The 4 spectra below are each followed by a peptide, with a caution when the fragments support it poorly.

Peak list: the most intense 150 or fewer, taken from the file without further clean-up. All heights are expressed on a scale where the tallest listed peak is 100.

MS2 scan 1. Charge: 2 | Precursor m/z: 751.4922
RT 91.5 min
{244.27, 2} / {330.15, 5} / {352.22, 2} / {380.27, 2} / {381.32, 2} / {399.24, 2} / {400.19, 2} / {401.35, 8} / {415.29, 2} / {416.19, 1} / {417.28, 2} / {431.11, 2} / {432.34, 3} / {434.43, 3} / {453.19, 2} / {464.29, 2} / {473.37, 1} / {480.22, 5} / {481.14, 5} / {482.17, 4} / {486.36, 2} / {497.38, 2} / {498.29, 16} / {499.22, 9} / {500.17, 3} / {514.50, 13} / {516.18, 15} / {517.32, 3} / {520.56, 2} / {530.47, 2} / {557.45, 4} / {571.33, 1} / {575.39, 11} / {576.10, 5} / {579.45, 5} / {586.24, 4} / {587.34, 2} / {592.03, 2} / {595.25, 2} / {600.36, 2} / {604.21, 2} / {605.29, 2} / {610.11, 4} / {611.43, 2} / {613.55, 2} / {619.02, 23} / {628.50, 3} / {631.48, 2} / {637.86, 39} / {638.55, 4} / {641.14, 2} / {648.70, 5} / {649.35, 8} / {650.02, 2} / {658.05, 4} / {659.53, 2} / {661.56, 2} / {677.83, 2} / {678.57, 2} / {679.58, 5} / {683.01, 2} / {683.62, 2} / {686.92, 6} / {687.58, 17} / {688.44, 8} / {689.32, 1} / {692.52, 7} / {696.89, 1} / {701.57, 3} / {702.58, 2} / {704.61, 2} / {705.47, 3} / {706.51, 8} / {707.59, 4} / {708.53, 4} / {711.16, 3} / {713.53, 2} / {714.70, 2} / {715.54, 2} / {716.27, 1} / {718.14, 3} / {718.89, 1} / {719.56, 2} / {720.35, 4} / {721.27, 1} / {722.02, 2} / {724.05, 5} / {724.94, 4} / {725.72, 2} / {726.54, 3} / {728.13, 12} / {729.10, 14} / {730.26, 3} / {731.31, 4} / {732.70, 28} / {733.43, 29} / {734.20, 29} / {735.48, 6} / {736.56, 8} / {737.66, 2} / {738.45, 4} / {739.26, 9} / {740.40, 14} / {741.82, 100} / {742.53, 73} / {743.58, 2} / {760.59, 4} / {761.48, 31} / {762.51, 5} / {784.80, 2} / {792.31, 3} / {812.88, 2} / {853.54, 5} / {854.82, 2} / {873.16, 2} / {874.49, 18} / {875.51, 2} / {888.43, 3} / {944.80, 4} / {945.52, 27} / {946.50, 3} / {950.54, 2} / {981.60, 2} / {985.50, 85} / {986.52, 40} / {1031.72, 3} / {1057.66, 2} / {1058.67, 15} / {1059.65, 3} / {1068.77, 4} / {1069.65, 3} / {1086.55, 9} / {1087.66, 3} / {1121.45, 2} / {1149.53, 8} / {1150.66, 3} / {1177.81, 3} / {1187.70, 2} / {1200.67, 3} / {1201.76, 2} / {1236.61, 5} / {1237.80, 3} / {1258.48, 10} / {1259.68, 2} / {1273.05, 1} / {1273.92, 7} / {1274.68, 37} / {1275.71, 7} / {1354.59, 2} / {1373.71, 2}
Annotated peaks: nothing assigned
Candidate: no peptide assigned

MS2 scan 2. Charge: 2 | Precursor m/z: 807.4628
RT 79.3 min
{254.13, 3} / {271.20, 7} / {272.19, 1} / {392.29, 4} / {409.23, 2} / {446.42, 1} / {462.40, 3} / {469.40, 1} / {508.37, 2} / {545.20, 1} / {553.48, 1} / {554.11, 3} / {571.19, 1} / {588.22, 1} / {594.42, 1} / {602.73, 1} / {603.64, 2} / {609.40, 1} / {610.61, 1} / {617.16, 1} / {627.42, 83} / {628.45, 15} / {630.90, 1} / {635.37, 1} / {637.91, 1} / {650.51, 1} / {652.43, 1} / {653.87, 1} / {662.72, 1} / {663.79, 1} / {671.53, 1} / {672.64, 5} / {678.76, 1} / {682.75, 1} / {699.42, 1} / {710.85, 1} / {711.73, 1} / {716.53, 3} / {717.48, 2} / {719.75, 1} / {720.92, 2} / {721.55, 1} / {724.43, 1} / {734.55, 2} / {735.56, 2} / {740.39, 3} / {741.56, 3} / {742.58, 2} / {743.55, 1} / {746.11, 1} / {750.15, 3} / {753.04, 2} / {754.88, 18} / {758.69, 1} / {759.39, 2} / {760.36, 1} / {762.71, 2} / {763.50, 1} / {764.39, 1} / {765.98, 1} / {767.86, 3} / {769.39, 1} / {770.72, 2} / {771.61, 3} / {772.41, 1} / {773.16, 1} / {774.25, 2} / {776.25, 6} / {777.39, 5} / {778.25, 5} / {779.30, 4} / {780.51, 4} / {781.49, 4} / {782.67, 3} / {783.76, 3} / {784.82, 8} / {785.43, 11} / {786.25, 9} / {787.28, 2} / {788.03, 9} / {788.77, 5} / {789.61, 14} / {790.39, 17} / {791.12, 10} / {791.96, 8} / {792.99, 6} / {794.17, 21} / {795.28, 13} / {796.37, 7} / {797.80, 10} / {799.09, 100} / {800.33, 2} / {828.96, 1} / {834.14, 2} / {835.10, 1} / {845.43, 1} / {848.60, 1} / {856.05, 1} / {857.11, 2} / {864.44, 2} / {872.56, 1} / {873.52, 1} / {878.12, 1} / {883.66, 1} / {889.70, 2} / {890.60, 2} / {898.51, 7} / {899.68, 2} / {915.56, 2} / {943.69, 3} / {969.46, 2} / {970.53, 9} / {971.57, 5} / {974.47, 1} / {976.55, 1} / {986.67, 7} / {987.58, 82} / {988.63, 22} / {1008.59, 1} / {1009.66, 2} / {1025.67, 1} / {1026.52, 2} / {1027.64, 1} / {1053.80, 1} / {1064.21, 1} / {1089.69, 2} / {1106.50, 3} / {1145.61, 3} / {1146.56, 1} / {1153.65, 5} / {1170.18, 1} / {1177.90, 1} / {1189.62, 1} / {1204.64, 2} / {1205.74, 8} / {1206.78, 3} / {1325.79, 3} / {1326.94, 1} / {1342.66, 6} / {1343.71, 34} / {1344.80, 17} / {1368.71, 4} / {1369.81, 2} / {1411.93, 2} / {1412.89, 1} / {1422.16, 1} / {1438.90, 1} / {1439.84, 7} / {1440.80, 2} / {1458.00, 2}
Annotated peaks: y5 627.42; y8 898.51; y9 1026.52; b6 716.53; b9 987.58; y7-H2O 781.49; b9-H2O 969.46; b9-NH3 970.53; y5 13C 628.45; y7-H2O 13C 782.67; y8 13C 899.68; b9-NH3 13C 971.57; b9 13C 988.63; y9 13C 1027.64
Candidate: NR(+6)PTLQVGDLVYAR(+6)
How sure: 0.99
Formula: C58[13C]12H116N22O21
Precursor error: +1.4 ppm
From protein: Exosome complex component RRP40 (RRP40, Q08285)

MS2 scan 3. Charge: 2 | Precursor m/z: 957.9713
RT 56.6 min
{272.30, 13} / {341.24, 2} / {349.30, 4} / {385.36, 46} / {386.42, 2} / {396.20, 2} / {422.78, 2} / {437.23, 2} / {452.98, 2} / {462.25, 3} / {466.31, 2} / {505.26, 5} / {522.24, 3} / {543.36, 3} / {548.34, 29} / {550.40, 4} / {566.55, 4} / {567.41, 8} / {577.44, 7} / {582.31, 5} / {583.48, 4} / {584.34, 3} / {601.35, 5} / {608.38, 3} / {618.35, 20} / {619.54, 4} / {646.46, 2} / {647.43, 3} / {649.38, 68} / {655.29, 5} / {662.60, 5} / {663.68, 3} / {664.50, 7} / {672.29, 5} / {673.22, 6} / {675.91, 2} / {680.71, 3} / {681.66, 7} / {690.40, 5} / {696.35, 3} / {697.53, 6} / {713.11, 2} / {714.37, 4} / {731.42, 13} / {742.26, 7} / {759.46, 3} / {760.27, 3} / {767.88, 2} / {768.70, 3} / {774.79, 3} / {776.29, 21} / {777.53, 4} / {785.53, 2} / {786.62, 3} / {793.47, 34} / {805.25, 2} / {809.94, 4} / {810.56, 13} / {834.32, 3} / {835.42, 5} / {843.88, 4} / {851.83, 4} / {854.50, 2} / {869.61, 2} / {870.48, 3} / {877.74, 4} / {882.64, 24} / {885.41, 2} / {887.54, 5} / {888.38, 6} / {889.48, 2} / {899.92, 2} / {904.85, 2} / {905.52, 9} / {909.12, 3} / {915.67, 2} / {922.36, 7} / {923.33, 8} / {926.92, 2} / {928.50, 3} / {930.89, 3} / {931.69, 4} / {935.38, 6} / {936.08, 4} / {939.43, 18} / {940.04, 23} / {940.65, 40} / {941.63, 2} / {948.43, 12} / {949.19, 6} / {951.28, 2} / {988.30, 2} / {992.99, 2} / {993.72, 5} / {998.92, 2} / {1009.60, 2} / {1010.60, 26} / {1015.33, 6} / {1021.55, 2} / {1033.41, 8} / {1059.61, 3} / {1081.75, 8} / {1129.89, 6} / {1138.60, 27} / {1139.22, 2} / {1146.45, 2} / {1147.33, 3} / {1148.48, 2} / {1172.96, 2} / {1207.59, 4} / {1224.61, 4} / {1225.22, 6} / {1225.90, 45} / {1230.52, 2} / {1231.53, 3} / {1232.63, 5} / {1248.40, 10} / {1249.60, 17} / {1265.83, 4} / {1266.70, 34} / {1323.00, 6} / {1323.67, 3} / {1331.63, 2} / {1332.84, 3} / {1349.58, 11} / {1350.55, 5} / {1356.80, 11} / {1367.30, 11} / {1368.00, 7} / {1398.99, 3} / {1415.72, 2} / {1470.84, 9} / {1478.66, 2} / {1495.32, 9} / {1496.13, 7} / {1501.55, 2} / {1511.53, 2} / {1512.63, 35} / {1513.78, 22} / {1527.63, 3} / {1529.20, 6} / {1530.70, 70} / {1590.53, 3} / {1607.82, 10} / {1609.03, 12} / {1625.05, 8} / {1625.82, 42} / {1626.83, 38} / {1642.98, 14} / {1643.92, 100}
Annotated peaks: y6 768.70; y7 882.64; y8 1010.60; y9 1081.75; y10 1138.60; y11 1225.90; y12 1356.80; y13 1470.84; y14(2+) 793.47; b6 690.40; b8 834.32; b9 905.52; b10 1033.41; b6-H2O 672.29; b6-NH3 673.22; b7-H2O 759.46; b7-NH3 760.27; b9-NH3 888.38; b9-NH3 13C 889.48
Candidate: IDTDNMSGAQNLTYIPR(+6)
How sure: 0.99
Formula: C74[13C]6H129N23O29S
Precursor error: +1.7 ppm
From protein: Transcription initiation factor IIB (SUA7, P29055)

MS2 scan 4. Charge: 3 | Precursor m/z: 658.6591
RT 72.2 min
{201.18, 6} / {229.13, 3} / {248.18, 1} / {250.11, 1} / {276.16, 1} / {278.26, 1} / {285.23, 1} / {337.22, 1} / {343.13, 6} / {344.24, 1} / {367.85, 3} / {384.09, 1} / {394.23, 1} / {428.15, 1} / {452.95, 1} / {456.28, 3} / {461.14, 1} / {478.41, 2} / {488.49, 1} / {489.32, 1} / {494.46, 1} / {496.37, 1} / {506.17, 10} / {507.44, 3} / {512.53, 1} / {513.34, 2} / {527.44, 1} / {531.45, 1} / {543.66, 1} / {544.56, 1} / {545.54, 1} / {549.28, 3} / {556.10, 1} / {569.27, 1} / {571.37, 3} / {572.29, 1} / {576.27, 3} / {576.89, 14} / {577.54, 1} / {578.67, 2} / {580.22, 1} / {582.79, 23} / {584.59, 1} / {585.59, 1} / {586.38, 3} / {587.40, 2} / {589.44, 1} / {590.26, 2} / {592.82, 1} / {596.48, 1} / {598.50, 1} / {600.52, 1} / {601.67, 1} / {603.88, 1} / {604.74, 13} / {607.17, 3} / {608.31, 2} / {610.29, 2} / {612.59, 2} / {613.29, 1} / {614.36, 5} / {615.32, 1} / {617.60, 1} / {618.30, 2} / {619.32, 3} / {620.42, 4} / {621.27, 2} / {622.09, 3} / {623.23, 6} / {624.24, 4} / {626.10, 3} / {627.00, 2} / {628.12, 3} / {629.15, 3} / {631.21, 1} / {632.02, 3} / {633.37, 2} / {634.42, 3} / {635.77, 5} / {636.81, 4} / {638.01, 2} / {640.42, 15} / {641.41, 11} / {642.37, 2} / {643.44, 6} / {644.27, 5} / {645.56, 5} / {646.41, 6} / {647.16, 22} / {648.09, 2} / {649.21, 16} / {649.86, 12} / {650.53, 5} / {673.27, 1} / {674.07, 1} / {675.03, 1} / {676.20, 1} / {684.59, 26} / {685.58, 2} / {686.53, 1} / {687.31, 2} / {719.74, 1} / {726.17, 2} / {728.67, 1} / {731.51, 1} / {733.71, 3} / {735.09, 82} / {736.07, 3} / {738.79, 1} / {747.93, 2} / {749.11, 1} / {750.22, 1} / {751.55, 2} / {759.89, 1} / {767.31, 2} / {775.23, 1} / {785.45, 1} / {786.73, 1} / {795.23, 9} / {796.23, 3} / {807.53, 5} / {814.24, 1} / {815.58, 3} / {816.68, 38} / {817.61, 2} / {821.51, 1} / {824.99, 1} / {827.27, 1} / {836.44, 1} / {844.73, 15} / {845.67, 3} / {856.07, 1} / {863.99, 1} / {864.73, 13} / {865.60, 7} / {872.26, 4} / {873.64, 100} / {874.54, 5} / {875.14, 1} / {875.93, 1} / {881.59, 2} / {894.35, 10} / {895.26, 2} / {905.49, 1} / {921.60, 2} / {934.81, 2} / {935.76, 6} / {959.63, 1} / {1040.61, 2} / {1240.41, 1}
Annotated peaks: y5 643.44; y11(2+) 604.74; y12(2+) 684.59; y13(2+) 735.09; y14(2+) 816.68; y15(2+) 873.64; y15(3+) 582.79; b2 229.13; b3 343.13; b4 506.17; b5 607.17; b6 767.31; y15-H2O(3+) 576.89; a2 201.18
Candidate: DINYTC(cam)PLSGIPTHHSR(+6)
How sure: 0.85
Formula: C78[13C]6H130N26O27S
Precursor error: +1.7 ppm
From protein: Protein MSS51, mitochondrial (MSS51, P32335)

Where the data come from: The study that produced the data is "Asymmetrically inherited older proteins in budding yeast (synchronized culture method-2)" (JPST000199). Species sampled: Saccharomyces cerevisiae. Cleaved with trypsin. The mass spectrometer was LTQ Orbitrap. Fragments were measured at unit resolution, so match them within 0.5 m/z.